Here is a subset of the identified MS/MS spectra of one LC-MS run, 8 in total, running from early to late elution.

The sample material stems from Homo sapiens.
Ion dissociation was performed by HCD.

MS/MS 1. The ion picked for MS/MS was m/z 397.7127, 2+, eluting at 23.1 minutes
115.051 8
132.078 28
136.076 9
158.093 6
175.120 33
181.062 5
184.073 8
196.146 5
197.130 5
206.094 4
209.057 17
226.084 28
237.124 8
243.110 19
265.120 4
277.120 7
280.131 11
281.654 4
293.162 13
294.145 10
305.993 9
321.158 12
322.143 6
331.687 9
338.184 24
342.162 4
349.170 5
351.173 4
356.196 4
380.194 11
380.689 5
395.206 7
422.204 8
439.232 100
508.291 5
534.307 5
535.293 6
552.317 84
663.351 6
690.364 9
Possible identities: {"NQITYR": "95%"}
Formula: C34H55N11O11
Measured neutral mass: 793.411 Da
Order taken from the database: N1-Q2
Annotated peaks: {"439.232": "y3", "552.317": "y4", "175.120": "y1", "226.084": "b2-NH3", "338.184": "y2", "243.110": "b2", "321.158": "y2-NH3", "331.687": "y5-H2O 2+", "136.076": "immonium Y", "422.204": "y3-NH3", "237.124": "int. TY-CO", "663.351": "y5-NH3", "158.093": "y1-NH3", "535.293": "y4-NH3", "534.307": "y4-H2O", "356.196": "b3", "265.120": "int. TY"}

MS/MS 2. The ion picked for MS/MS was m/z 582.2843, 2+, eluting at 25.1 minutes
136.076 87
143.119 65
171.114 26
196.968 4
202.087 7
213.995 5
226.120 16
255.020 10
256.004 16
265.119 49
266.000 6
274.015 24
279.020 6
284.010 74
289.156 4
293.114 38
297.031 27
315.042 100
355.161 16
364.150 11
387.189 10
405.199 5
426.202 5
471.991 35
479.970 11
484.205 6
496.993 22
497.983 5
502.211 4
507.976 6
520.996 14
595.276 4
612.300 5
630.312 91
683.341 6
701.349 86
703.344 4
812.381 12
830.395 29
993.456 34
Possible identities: {"AVYEAPQEEK": "99%"}
Formula: C51H78N12O19
Measured neutral mass: 1162.554 Da
Order taken from the database: A1-V2, P6-Q7, E8-K10
Annotated peaks: {"630.312": "y5", "136.076": "immonium Y", "701.349": "y6", "143.119": "a2", "265.119": "int. YE-CO", "293.114": "int. YE", "993.456": "y8", "830.395": "y7", "171.114": "b2", "226.120": "int. PQ", "355.161": "int. PQE", "812.381": "y7-H2O", "364.150": "int. YEA", "387.189": "y3-H2O", "683.341": "y6-H2O", "484.205": "int. PQEE", "612.300": "y5-H2O", "405.199": "y3", "426.202": "int. EAPQ"}

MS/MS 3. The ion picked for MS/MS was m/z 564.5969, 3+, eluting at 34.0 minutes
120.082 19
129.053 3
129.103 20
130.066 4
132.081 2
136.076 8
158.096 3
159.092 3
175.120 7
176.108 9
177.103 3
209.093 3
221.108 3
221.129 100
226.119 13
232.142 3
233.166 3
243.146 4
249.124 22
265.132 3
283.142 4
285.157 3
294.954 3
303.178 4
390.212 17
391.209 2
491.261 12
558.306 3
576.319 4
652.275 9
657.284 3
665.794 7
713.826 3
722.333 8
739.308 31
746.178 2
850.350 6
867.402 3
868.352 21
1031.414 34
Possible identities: {"TFLGN[Deamidated]KYESC[Carbamidomethyl]TSAGR": "99%"}
Formula: C71H110N20O26S
Measured neutral mass: 1690.769 Da
Order taken from the database: T1-F2, G4-C10
Annotated peaks: {"221.129": "a2", "249.124": "b2", "120.082": "immonium F", "390.212": "y4", "491.261": "y5", "136.076": "immonium Y", "722.333": "y13 2+", "175.120": "y1", "665.794": "y12 2+", "303.178": "y3", "232.142": "y2", "158.096": "y1-NH3", "713.826": "y13-NH3 2+", "657.284": "y12-NH3 2+"}

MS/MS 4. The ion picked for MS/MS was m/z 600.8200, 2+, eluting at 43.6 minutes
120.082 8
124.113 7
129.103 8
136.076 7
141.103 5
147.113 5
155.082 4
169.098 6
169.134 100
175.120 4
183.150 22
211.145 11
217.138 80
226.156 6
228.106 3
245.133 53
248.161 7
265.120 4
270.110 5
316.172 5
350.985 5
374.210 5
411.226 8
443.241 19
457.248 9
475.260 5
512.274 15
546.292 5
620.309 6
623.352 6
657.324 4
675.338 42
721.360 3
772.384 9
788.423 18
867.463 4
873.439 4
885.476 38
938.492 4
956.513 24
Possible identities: {"LMAPIYTYTK": "99%"}
Formula: C57H89N11O15S
Measured neutral mass: 1199.625 Da
Order taken from the database: L1-M2
Annotated peaks: {"217.138": "a2", "245.133": "b2", "675.338": "y5", "885.476": "y7", "956.513": "y8", "183.150": "int. PI-CO", "443.241": "y7 2+", "788.423": "y6", "512.274": "y4", "211.145": "int. PI", "129.103": "y1-H2O", "411.226": "y3", "136.076": "immonium Y", "248.161": "y2", "169.098": "int. AP", "374.210": "int. PIY", "141.103": "int. AP-CO", "316.172": "b3", "475.260": "int. PIYT", "147.113": "y1", "265.120": "int. YT", "657.324": "y5-H2O", "867.463": "y7-H2O"}

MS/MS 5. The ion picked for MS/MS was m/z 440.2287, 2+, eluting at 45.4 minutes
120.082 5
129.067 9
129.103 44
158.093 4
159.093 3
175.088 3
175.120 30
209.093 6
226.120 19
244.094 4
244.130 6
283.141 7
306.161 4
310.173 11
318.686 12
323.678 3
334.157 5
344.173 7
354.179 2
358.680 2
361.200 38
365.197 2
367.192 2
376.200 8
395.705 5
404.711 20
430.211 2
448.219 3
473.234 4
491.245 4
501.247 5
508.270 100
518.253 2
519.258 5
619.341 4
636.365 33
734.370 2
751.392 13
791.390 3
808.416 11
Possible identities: {"AGDKFWR": "99%"}
Formula: C41H58N12O10
Measured neutral mass: 878.443 Da
Order taken from the database: none
Annotated peaks: {"508.270": "y3", "361.200": "y2", "636.365": "y4", "175.120": "y1", "404.711": "y6 2+", "751.392": "y5", "318.686": "y4 2+", "310.173": "y4-NH3 2+", "808.416": "y6", "129.067": "b2", "376.200": "y5 2+", "344.173": "y2-NH3", "244.130": "int. DK", "519.258": "b5", "334.157": "int. FW", "395.705": "y6-H2O 2+", "120.082": "immonium F", "501.247": "b5-H2O", "158.093": "y1-NH3", "491.245": "y3-NH3", "306.161": "int. FW-CO", "619.341": "y4-NH3", "244.094": "b3", "791.390": "y6-NH3", "448.219": "int. GDKF", "159.093": "immonium W", "734.370": "y5-NH3", "367.192": "y5-H2O 2+", "354.179": "b4-H2O"}

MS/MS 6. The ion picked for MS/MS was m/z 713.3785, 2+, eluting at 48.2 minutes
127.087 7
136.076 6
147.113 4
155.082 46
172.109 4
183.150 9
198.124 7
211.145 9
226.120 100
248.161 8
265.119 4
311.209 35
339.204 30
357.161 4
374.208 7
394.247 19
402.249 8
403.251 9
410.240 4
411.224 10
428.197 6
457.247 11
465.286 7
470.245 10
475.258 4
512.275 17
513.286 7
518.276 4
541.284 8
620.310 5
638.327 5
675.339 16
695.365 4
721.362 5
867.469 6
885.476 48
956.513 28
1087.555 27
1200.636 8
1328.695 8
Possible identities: {"PGALMAPIYTYTK": "99%"}
Formula: C67H104N14O18S
Measured neutral mass: 1424.742 Da
Order taken from the database: P7-I8
Annotated peaks: {"226.120": "b3", "885.476": "y7", "155.082": "b2", "311.209": "a4", "339.204": "b4", "956.513": "y8", "1087.555": "y9", "512.275": "y4", "675.339": "y5", "411.224": "y3", "470.245": "b5", "183.150": "int. PI-CO", "211.145": "int. PI", "1200.636": "y10", "1328.695": "y12", "248.161": "y2", "541.284": "b6", "513.286": "a6", "198.124": "a3", "374.208": "int. PIY", "127.087": "a2", "136.076": "immonium Y", "867.469": "y7-H2O", "265.119": "int. YT", "475.258": "int. PIYT", "147.113": "y1"}

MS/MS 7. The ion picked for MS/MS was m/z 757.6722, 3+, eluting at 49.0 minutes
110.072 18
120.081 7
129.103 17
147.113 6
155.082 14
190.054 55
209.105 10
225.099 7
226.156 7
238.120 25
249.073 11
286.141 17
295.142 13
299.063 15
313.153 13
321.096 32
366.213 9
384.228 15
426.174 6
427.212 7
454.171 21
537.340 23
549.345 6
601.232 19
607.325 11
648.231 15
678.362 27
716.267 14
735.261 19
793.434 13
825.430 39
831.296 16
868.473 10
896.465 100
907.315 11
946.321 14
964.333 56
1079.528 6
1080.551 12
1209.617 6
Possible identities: {"DGLLAHAFAPGTGVGGDSHFDDD": "90%"}
Formula: C98H139N27O36
Measured neutral mass: 2269.995 Da
Order taken from the database: D1-L3, L4-H6, P10-V14, G16-D17, H19-D21
Annotated peaks: {"896.465": "b9", "964.333": "y9", "825.430": "b8", "678.362": "b7", "735.261": "y6", "110.072": "immonium H", "286.141": "b3", "648.231": "y5", "155.082": "int. PG", "946.321": "y9-H2O", "313.153": "int. PGTG", "607.325": "b6", "249.073": "y2", "907.315": "y8", "209.105": "int. AH", "868.473": "a9", "225.099": "int. SH", "120.081": "immonium F", "427.212": "int. AHAF"}

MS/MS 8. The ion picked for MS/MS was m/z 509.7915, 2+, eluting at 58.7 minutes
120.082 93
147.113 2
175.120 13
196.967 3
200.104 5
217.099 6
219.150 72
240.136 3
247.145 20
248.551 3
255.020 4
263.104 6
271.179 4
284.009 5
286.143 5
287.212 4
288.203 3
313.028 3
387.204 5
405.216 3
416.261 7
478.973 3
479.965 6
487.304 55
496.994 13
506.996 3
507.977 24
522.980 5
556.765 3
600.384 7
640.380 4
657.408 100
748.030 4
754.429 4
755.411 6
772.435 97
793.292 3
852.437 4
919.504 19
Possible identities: {"VFDGIAQIR": "99%"}
Formula: C46H75N13O13
Measured neutral mass: 1017.568 Da
Order taken from the database: none
Annotated peaks: {"657.408": "y6", "772.435": "y7", "120.082": "immonium F", "219.150": "a2", "487.304": "y4", "247.145": "b2", "919.504": "y8", "175.120": "y1", "600.384": "y5", "416.261": "y3", "263.104": "int. FD", "755.411": "y7-NH3", "286.143": "int. DGI", "200.104": "int. AQ", "640.380": "y6-NH3", "271.179": "y2-NH3", "754.429": "y7-H2O", "288.203": "y2"}